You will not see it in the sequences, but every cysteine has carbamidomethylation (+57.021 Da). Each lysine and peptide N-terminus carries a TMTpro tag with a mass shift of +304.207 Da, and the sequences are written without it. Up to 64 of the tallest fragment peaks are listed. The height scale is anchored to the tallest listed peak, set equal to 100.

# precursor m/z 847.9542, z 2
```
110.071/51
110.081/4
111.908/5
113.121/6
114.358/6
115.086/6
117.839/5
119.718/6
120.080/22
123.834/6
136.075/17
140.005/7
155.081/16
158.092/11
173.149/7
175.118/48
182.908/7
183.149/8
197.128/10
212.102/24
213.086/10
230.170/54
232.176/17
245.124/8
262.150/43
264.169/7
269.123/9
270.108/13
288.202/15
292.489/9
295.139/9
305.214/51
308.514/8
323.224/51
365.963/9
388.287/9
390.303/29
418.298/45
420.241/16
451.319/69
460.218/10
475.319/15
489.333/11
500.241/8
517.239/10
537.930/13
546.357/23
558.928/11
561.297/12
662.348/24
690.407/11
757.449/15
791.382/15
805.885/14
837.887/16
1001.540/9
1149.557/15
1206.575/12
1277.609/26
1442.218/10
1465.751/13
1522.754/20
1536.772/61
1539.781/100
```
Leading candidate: LAGPNFETVAESR
Confidence: 0.99
Modified residues: only the fixed ones
Elemental formula: C68[13C]7H120N18[15N]2O24
Monoisotopic mass: 1693.8960 Da
Bonds covered: 9 of 12
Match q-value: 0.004
Measured neutral mass: 1693.894 Da
Termini: one end was not made by the enzyme
Order taken from the database: P4-N5, V9-E11
Assigned peaks:
```
110.071/51 = none
110.081/4 = none
111.908/5 = none
113.121/6 = none
114.358/6 = none
115.086/6 = none
117.839/5 = none
119.718/6 = none
120.080/22 = imm(F)
123.834/6 = none
136.075/17 = none
140.005/7 = none
155.081/16 = none
158.092/11 = y1-NH3
173.149/7 = none
175.118/48 = y1
182.908/7 = none
183.149/8 = none
197.128/10 = none
212.102/24 = none
213.086/10 = none
230.170/54 = none
232.176/17 = none
245.124/8 = y2-NH3
262.150/43 = y2
264.169/7 = none
269.123/9 = GPN internal
270.108/13 = none
288.202/15 = none
292.489/9 = none
295.139/9 = none
305.214/51 = whole tag
308.514/8 = none
323.224/51 = none
365.963/9 = none
388.287/9 = none
390.303/29 = a1
418.298/45 = b1
420.241/16 = none
451.319/69 = none
460.218/10 = none
475.319/15 = none
489.333/11 = b2
500.241/8 = none
517.239/10 = none
537.930/13 = none
546.357/23 = b3
558.928/11 = none
561.297/12 = y5
662.348/24 = y6
690.407/11 = none
757.449/15 = b5
791.382/15 = y7
805.885/14 = none
837.887/16 = none
1001.540/9 = none
1149.557/15 = y10
1206.575/12 = y11
1277.609/26 = y12
1442.218/10 = none
1465.751/13 = none
1522.754/20 = none
1536.772/61 = none
1539.781/100 = none
```

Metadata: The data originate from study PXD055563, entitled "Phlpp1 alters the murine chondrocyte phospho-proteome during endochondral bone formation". Sampled organism(s): Mus musculus. Recorded for this sample: material: chondrocytes; extract: total protein (unenriched); fraction: 02. The proteins had been digested by trypsin. Data acquired on Orbitrap Fusion Lumos.